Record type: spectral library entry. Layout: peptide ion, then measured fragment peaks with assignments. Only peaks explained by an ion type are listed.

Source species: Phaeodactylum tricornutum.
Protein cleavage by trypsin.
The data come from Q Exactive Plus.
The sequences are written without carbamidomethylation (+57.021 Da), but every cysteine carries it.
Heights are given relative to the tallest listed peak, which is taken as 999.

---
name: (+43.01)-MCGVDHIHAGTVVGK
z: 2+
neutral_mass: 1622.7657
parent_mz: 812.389
moz: [129.102,130.086,133.043,147.112,186.122,204.133,303.200,335.083,392.103,463.178,491.174,497.199,503.318,532.728,560.342,561.229,602.751,606.197,611.755,631.375,652.283,661.287,715.263,743.255,768.430,803.387,856.341,881.518,993.403,1018.570,1064.441,1121.467,1289.672,1321.572]
intensity: [746,240,66,280,68,809,702,277,283,81,75,66,65,59,229,101,999,278,576,123,510,261,113,428,479,276,383,110,118,105,84,80,97,129]
annotation: ["y1-H2O","y1-NH3","immonium C(cam)","y1","y2-H2O","y2","y3","b2","b3","a4","b4","b8^2","y5","b9^2","y6","b10^2","b11-H2O^2","b5","b11^2","y7","b12-H2O^2","b12^2","a6","b6","y8","precursor-H2O^2","b7","y9","b8","y10","b9","b10","y13","b12"]
Conf.: 90%

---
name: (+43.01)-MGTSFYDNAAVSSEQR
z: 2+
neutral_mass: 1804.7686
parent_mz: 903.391
moz: [136.075,147.058,175.119,204.080,232.075,235.108,258.145,286.150,303.175,315.111,333.122,392.157,402.142,420.154,519.250,549.212,567.218,606.284,705.350,776.385,847.425,961.469,1076.495,1221.546,1222.538,1239.560,1386.629,1473.656,1574.718,1631.743]
intensity: [158,163,277,170,283,41,32,72,247,60,527,47,182,66,188,129,72,792,425,550,304,652,677,51,58,999,469,309,54,59]
annotation: ["immonium Y","a1","y1","a2","b2","int SF","int AVS","y2-NH3","y2","b3-H2O","b3","a4","b4-H2O","b4","y4","b5-H2O","b5","y5","y6","y7","y8","y9","y10","y11-H2O","y11-NH3","y11","y12","y13","y14","y15"]
Conf.: 90%